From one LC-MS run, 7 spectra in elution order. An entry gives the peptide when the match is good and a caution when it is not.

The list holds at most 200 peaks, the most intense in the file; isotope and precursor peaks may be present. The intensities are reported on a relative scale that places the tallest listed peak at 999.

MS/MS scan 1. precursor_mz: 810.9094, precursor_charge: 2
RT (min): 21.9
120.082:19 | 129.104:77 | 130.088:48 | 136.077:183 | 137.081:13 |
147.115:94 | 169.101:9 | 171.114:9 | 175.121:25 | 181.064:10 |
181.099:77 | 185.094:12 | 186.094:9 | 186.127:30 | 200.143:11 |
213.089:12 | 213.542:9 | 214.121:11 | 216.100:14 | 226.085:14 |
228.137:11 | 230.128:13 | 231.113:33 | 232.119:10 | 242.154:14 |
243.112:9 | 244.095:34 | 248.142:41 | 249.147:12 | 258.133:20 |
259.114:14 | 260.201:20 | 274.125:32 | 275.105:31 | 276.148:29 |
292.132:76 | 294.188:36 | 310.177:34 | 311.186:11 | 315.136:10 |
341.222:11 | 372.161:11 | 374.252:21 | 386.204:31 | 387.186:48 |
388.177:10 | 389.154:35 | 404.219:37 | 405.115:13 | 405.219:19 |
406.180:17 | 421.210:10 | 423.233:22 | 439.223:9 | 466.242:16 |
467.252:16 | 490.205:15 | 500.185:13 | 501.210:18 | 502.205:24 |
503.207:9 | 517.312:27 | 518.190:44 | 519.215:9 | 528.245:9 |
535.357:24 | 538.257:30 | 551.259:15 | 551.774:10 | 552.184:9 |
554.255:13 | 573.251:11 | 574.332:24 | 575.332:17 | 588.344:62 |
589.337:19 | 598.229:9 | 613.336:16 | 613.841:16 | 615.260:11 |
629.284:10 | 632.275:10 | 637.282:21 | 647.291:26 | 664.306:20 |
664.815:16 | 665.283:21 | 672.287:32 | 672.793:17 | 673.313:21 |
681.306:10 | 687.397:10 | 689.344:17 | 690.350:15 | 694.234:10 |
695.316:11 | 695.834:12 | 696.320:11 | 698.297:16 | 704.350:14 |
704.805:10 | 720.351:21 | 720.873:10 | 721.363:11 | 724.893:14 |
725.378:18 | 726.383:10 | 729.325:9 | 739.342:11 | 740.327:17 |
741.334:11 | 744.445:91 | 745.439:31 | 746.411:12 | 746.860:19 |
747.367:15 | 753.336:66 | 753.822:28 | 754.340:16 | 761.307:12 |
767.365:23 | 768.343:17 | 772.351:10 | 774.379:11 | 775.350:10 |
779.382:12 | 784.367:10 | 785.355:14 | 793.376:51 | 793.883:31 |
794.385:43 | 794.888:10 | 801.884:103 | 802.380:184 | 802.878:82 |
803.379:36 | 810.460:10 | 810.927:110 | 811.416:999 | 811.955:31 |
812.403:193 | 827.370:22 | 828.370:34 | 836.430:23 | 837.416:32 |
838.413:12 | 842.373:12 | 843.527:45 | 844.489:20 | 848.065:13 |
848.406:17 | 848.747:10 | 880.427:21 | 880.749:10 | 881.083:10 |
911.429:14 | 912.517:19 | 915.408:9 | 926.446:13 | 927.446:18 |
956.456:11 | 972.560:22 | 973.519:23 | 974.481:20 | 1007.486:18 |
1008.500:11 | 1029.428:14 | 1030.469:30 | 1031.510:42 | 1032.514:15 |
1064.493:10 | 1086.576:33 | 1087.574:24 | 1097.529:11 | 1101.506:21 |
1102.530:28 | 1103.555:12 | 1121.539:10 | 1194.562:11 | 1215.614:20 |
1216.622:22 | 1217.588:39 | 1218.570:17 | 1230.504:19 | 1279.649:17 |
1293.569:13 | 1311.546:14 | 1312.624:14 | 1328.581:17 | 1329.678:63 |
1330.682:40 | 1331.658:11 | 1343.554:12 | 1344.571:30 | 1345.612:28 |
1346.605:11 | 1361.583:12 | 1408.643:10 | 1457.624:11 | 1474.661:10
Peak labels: 129.104 y1-H2O, 130.088 y1-NH3, 136.077 imm(Y), 137.081 imm(Y)+i, 147.115 y1, 228.137 internal GVA, 274.125 b2-H2O, 275.105 b2-NH3, 292.132 b2, 341.222 internal GVAI, 386.204 y3-H2O, 387.186 y3-NH3, 389.154 b3-NH3, 404.219 y3, 405.219 y3+i, 406.180 b3, 517.312 y4, 518.190 b4-NH3, 588.344 y5, 687.397 y6, 720.351 y13-H2O²⁺, 720.873 y13-NH3²⁺, 744.445 y7, 801.884 p-H2O²⁺, 802.380 p-NH3²⁺, 802.878 p-NH3²⁺+i, 803.379 p-NH3²⁺+2i, 972.560 y9, 1086.576 y10, 1087.574 y10+i, 1215.614 y11, 1216.622 y11+i, 1217.588 b11, 1329.678 y12, 1330.682 y12+i
Suggested sequence: YQNENEVGVAIQEK
Certainty: confident
Runners-up: n/a
Monoisotopic mass: 1619.7791 Da | Order taken from the database: Y1-Q2, E6-V7, Q12-E13

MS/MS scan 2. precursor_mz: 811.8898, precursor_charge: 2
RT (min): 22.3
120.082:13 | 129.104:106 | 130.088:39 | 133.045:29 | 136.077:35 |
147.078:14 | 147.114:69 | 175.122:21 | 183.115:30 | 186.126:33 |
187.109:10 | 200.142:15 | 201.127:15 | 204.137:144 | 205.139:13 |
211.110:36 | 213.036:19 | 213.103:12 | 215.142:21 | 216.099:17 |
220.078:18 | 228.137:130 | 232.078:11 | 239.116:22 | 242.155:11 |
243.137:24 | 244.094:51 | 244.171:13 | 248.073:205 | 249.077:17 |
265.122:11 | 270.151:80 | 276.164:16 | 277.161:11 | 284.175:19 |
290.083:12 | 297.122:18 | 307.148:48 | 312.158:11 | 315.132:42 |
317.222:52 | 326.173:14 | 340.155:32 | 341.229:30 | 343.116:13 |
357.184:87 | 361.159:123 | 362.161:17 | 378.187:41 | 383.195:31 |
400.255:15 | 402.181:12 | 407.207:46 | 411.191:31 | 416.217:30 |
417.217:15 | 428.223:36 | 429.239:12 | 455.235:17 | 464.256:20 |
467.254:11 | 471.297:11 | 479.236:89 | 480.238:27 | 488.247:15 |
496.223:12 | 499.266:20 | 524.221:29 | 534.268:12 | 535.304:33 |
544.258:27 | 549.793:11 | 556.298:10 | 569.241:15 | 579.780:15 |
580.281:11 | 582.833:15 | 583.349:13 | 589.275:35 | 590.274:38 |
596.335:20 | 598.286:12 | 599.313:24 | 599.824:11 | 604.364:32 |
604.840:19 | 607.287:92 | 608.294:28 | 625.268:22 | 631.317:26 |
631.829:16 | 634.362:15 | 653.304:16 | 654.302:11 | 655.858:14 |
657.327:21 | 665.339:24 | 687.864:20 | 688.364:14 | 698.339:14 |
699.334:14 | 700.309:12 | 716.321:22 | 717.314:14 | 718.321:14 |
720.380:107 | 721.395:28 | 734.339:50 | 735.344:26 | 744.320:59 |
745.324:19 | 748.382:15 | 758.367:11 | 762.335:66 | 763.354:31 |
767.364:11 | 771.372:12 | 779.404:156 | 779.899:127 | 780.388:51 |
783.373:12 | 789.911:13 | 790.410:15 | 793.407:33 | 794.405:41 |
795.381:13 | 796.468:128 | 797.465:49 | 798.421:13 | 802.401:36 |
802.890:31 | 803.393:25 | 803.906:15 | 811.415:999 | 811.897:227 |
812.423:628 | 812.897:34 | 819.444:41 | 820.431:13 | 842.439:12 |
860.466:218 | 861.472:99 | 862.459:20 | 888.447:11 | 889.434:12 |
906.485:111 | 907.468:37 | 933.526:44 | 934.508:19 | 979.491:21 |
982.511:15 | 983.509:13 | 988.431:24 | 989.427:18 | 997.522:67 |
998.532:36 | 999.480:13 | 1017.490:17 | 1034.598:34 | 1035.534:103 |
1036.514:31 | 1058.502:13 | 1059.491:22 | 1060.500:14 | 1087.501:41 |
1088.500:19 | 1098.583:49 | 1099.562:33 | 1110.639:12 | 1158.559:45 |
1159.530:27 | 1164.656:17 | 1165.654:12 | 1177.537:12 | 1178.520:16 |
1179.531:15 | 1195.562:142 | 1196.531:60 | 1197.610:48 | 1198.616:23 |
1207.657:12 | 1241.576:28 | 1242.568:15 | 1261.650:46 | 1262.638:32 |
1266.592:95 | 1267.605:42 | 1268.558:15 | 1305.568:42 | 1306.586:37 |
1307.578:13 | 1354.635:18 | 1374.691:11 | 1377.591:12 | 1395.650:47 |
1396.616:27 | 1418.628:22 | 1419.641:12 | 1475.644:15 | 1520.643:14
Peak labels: 129.104 y1-H2O, 130.088 y1-NH3, 133.045 imm(C(cam)), 147.114 y1, 200.142 a2, 211.110 b2-NH3, 228.137 b2, 297.122 internal NEA-H2O, 307.148 y2, 315.132 internal NEA, 340.155 b3-NH3, 357.184 b3, 361.159 y3-NH3, 362.161 y3-NH3+i, 378.187 y3, 411.191 b4-NH3, 428.223 b4, 429.239 internal ESVI, 479.236 y4, 480.238 y4+i, 589.275 y5-H2O, 590.274 y5-NH3, 598.286 y10²⁺, 607.287 y5, 608.294 y5+i, 698.339 y12²⁺, 720.380 y6, 802.890 p-H2O²⁺, 803.393 p-H2O²⁺+i, 811.897 p²⁺, 819.444 y7, 906.485 y8, 1035.534 y9, 1177.537 y10-H2O, 1178.520 y10-NH3, 1179.531 y10-NH3+i, 1195.562 y10, 1266.592 y11, 1267.605 y11+i, 1395.650 y12
Suggested sequence: LNEAC(cam)ESVIQTAC(cam)K
Certainty: confident
Runners-up: n/a
Monoisotopic mass: 1621.7440 Da | Order taken from the database: L1-N2

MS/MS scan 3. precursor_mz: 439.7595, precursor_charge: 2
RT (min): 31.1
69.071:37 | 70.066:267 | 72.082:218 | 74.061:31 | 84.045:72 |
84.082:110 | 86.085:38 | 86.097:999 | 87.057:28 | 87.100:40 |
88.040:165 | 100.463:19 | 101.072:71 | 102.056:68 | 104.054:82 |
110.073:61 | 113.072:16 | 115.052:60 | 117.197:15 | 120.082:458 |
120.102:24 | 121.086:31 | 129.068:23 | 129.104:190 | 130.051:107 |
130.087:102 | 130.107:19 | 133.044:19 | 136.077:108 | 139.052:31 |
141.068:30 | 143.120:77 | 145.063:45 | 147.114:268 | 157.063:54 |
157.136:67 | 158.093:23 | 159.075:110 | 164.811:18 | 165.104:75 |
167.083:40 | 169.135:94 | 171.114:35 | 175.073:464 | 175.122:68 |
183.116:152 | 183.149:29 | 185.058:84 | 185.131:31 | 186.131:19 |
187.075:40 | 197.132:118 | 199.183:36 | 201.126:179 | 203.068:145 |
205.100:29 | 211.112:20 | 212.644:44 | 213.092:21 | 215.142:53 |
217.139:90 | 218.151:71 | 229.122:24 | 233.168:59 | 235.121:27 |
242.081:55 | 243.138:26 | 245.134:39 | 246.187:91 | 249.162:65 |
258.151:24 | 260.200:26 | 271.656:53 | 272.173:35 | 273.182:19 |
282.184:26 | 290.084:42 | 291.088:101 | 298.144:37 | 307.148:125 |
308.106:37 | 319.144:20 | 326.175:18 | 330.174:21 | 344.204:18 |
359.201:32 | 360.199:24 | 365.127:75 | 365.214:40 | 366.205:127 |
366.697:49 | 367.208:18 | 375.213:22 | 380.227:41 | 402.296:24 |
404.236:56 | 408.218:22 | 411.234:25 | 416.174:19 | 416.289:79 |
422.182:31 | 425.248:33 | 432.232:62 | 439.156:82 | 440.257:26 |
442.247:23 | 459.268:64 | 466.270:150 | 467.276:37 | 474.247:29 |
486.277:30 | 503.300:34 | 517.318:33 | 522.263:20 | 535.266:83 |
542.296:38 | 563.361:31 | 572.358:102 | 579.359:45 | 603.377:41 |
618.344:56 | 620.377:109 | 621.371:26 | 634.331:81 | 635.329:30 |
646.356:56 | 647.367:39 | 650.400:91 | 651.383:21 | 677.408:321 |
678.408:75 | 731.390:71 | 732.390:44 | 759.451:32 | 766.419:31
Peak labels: 72.082 imm(V), 74.061 imm(T), 84.045 imm(E-H2O), 84.082 imm(K-NH3), 86.097 imm(L/I), 87.100 imm(L/I)+i, 102.056 a1, 120.082 imm(F), 121.086 imm(F)+i, 129.104 y1-H2O, 130.087 y1-NH3, 130.107 y1-H2O+i, 147.114 y1, 201.126 a2, 211.112 b2-H2O, 218.151 y2, 229.122 b2, 365.214 y3, 466.270 y4, 467.276 y4+i, 579.359 y5, 650.400 y6
Suggested sequence: EVAITFAK
Certainty: fairly confident
Runners-up: n/a
Monoisotopic mass: 877.4909 Da | Order taken from the database: E1-V2

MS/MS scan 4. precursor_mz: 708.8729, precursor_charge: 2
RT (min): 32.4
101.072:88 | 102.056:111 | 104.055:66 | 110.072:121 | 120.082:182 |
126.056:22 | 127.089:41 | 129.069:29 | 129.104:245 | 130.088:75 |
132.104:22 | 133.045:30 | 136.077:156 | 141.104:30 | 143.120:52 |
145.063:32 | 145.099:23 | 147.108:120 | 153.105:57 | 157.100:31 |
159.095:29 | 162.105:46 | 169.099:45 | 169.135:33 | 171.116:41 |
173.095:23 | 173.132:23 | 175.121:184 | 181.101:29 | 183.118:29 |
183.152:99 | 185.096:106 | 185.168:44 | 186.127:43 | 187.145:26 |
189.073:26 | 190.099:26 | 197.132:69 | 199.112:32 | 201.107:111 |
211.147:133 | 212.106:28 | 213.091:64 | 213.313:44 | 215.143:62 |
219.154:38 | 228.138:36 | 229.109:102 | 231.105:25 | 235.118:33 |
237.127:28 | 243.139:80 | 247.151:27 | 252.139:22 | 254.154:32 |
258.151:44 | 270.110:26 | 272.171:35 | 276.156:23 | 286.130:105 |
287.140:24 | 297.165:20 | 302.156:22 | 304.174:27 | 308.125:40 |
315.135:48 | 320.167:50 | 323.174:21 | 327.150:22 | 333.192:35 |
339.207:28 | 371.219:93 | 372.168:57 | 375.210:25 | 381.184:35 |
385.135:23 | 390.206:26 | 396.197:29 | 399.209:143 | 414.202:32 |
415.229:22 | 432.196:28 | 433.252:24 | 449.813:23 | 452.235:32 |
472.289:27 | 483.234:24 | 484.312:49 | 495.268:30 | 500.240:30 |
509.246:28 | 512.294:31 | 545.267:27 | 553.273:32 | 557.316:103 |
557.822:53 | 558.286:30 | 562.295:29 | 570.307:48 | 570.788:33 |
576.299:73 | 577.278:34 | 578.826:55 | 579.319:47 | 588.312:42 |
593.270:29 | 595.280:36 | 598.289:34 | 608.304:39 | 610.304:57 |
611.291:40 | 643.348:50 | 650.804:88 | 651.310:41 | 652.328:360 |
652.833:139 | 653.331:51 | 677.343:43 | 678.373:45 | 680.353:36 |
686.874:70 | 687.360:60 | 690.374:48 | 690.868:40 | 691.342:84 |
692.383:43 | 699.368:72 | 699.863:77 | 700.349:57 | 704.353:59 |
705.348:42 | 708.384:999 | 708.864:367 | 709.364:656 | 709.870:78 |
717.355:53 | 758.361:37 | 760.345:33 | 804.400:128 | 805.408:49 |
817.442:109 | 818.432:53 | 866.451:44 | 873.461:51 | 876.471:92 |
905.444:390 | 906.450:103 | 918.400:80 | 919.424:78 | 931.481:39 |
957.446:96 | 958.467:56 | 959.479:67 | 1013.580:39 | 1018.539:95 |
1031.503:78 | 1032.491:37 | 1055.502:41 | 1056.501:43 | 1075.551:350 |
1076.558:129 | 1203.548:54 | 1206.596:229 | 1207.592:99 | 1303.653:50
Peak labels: 102.056 imm(E), 104.055 imm(M), 175.121 y1, 183.152 a2, 211.147 b2, 287.140 y2-NH3, 302.156 internal MGI, 399.209 b4, 414.202 internal ENVA, 512.294 b5, 570.307 y5-H2O, 588.312 y5, 595.280 y11-NH3²⁺, 652.328 y12²⁺, 652.833 y12²⁺+i, 653.331 y12²⁺+2i, 699.863 p-H2O²⁺, 700.349 p-NH3²⁺, 717.355 y6, 804.400 y7, 805.408 y7+i, 905.444 y8, 906.450 y8+i, 1018.539 y9, 1075.551 y10, 1076.558 y10+i, 1206.596 y11, 1207.592 y11+i, 1303.653 y12
Suggested sequence: IPMGITSENVAER
Certainty: confident
Runners-up: n/a
Monoisotopic mass: 1415.7079 Da | Order taken from the database: N9-E12

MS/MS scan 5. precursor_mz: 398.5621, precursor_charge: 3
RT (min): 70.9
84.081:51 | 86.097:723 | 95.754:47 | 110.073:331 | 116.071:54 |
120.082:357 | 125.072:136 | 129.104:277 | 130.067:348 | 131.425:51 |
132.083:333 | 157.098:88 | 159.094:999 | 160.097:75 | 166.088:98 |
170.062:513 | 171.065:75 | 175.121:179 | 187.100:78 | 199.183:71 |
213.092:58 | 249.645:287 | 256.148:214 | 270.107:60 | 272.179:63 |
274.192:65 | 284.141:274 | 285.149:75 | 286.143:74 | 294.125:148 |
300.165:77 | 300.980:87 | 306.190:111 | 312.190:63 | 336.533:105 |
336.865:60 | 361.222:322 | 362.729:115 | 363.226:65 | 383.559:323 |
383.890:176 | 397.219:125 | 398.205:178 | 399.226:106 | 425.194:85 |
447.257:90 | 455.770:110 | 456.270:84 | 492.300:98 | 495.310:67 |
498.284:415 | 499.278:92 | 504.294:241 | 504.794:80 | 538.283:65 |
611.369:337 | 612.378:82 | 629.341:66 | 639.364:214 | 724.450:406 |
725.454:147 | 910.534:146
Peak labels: 86.097 imm(L/I), 110.073 imm(H), 159.094 imm(W), 160.097 imm(W)+i, 175.121 y1, 249.645 y4²⁺, 256.148 a2, 274.192 y2, 284.141 b2, 306.190 y5²⁺, 336.533 y8³⁺, 336.865 y8³⁺+i, 361.222 y3, 362.729 y6²⁺, 447.257 y7-NH3²⁺, 455.770 y7²⁺, 456.270 y7²⁺+i, 498.284 y4, 504.294 y8²⁺, 504.794 y8²⁺+i, 611.369 y5, 612.378 y5+i, 724.450 y6, 725.454 y6+i, 910.534 y7
Suggested sequence: WPWLLHSVR
Certainty: confident
Runners-up: n/a
Monoisotopic mass: 1192.6505 Da | Order taken from the database: none

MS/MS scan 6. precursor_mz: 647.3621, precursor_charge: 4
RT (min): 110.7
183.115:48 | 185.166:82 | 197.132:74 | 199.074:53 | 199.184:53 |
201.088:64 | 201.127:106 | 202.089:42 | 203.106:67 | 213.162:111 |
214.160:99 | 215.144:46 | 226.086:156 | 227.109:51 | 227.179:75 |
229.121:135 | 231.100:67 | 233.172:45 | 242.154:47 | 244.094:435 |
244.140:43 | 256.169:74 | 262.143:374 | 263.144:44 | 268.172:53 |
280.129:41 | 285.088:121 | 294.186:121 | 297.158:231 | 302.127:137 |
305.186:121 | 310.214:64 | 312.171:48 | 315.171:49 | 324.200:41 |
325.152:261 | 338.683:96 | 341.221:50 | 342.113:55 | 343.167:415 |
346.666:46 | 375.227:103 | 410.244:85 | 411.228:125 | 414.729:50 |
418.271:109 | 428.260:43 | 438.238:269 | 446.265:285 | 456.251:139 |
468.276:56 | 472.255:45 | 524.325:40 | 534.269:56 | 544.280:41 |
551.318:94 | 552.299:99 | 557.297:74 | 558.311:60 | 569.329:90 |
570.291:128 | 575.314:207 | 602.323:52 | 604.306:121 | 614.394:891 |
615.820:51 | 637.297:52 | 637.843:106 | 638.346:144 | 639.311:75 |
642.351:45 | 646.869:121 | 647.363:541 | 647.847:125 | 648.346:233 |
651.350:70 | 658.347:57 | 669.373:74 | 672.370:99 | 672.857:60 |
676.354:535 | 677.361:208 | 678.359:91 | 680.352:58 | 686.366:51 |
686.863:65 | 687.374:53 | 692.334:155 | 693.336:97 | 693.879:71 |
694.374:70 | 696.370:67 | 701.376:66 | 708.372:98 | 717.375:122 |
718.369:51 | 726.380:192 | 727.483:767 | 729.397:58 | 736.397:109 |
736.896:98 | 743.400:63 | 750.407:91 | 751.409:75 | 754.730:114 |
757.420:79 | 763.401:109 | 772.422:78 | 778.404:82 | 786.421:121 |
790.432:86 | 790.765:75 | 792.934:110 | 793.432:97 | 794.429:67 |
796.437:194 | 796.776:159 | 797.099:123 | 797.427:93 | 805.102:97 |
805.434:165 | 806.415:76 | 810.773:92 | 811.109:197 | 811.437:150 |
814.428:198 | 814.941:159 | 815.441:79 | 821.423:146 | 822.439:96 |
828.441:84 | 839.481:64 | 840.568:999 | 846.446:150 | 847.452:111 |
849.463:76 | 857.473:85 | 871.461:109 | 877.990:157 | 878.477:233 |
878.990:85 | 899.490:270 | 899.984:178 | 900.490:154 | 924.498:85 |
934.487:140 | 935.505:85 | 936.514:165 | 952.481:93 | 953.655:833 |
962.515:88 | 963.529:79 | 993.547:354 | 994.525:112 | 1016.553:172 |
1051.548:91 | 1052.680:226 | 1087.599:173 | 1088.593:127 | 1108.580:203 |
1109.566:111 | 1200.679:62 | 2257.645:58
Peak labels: 242.154 internal LAG, 256.169 b3, 262.143 y2, 263.144 y2+i, 338.683 y6²⁺, 341.221 internal GLGL, 375.227 y3, 414.729 y8-H2O²⁺, 428.260 y4-H2O, 446.265 y4, 557.297 y5-H2O, 575.314 y5, 658.347 y6-H2O, 669.373 y13²⁺, 676.354 y6, 677.361 y6+i, 678.359 y6+2i, 750.407 b13²⁺, 772.422 y7-NH3, 805.434 b15-H2O²⁺, 810.773 y22³⁺, 811.109 y22³⁺+i, 811.437 y22³⁺+2i, 814.428 b15²⁺, 828.441 y8-H2O, 846.446 y8, 847.452 y8+i, 899.490 b17²⁺, 899.984 b17²⁺+i, 900.490 b17²⁺+2i, 924.498 y17-NH3²⁺, 1016.553 y10, 1087.599 y11, 1200.679 y12
Suggested sequence: GVVEVTHDLQK(carb)HLAGLGLTEAIDK
Certainty: leaning
Runners-up: n/a

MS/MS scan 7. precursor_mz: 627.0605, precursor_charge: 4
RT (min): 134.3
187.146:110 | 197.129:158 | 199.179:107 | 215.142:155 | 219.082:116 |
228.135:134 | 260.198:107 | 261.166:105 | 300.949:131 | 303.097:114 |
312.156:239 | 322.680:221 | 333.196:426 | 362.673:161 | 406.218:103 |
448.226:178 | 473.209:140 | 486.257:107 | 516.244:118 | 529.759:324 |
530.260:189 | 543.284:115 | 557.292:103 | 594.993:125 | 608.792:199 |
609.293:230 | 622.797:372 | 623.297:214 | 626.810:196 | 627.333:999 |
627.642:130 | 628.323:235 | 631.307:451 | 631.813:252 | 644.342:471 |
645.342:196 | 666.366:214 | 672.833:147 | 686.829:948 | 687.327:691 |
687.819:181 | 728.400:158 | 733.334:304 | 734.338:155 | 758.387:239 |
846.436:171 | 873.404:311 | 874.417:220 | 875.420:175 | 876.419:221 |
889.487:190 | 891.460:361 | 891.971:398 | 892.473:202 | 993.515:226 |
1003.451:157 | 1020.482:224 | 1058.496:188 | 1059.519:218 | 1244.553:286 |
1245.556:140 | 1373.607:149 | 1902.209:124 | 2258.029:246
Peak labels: 197.129 internal PV, 312.156 internal PVD, 322.680 y5²⁺, 333.196 y2, 448.226 y3, 473.209 b8²⁺, 529.759 b9²⁺, 530.260 b9²⁺+i, 622.797 b10²⁺, 623.297 b10²⁺+i, 631.307 y10²⁺, 631.813 y10²⁺+i, 644.342 y5, 645.342 y5+i, 686.829 b11²⁺, 687.327 b11²⁺+i, 733.334 b6, 734.338 b6+i, 758.387 y6, 873.404 y7, 1003.451 y8-NH3, 1020.482 y8, 1058.496 b9, 1244.553 b10, 1245.556 b10+i
Suggested sequence: DTEHLHPDLWQIFDNPVDWK
Certainty: confident
Runners-up: n/a
Monoisotopic mass: 2504.1761 Da | Order taken from the database: D1-H6, P7-D8, P16-V17, W19-K20

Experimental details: The biological material was derived from Homo sapiens. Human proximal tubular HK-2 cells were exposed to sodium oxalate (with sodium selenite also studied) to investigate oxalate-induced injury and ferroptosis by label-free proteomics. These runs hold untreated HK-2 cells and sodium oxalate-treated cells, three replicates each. Digestion protease: trypsin. Spectra were acquired by HCD fragmentation; the instrument was Q Exactive.